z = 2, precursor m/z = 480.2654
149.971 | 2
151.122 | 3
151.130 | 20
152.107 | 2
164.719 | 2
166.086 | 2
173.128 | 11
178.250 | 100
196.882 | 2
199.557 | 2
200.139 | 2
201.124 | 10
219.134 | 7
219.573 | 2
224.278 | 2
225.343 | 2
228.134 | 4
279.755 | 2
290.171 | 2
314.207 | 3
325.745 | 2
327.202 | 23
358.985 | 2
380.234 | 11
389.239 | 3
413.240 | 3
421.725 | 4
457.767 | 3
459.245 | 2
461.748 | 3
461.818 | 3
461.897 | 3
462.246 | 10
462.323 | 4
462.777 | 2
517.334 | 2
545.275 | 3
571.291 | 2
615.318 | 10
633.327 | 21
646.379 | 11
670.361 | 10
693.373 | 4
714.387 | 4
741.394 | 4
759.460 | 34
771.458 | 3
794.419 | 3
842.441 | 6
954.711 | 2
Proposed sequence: VLASPCVATV (strong, 90%)
PTMs: none; Formula: C42H74N10O13S; Calculated mass: 958.5158 Da; Share of listed intensity explained: 12%; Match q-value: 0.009; Source protein: Sodium/calcium exchanger 3 (SLC8A3, P57103); Neutral mass: 958.516 Da
Fragment annotation: y2-H2O at 201.12; y2 at 219.13; y3 at 290.17; y4 at 389.24; b6 at 571.29; b7 at 670.36; b8 at 741.39; b9 at 842.44

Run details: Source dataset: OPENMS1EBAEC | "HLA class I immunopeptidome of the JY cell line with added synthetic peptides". The sample under study is from Homo sapiens. Conditions of this sample: strain: JY cell line. There was no protease digestion in this experiment. Fragmentation method: CID.